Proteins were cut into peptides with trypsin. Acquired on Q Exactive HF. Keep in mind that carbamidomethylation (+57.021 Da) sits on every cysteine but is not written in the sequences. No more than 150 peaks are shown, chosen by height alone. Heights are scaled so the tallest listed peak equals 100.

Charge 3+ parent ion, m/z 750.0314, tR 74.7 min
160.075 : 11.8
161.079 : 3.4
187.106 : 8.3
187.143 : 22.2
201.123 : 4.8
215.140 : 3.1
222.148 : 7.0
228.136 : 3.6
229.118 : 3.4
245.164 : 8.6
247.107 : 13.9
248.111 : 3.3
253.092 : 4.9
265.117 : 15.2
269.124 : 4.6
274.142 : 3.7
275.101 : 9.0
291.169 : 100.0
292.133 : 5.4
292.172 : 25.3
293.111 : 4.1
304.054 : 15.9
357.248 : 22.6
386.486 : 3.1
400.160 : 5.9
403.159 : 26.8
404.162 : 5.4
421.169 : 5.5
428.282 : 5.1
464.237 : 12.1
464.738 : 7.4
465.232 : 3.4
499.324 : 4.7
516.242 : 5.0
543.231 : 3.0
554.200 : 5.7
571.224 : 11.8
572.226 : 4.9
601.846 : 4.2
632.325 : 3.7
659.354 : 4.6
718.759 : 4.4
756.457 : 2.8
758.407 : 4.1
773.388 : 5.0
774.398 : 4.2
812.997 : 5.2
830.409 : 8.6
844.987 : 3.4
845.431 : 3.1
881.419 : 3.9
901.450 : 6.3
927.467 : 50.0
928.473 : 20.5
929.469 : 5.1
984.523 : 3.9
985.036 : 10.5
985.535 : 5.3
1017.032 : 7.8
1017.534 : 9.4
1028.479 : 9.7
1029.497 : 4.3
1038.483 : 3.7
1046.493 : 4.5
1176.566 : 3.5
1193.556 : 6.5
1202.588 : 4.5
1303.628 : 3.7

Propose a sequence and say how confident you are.
1. EYQIIDHFFQPGNCAAPLK | almost certain, 99%

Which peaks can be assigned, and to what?
m/z 357.248: y3 +PLK
m/z 428.282: y4 +A
m/z 499.324: y5 +A
m/z 659.354: y6 +C
m/z 773.388: y7 +N
m/z 830.409: y8 +G
m/z 927.467: y9 +P
m/z 464.237: y9++
m/z 1202.588: y11 +FQ
m/z 293.111: b2 +EY
m/z 421.169: b3 +Q
m/z 1046.493: b8
m/z 1193.556: b9 +F
m/z 1038.483: y10-NH3
m/z 275.101: b2-H2O
m/z 403.159: b3-H2O
m/z 516.242: b4-H2O
m/z 881.419: b7-H2O
m/z 1028.479: b8-H2O
m/z 265.117: a2
m/z 201.123: int. ID-CO
m/z 229.118: int. ID
m/z 253.092: int. DH
m/z 269.124: int. PGN
m/z 400.160: int. DHF
m/z 571.224: int. PGNCAA
m/z 404.162: b3-H2O isotope
m/z 464.738: y9++ isotope
m/z 572.226: int. PGNCAA isotope
m/z 774.398: y7 isotope
m/z 928.473: y9 isotope
m/z 929.469: y9 2nd isotope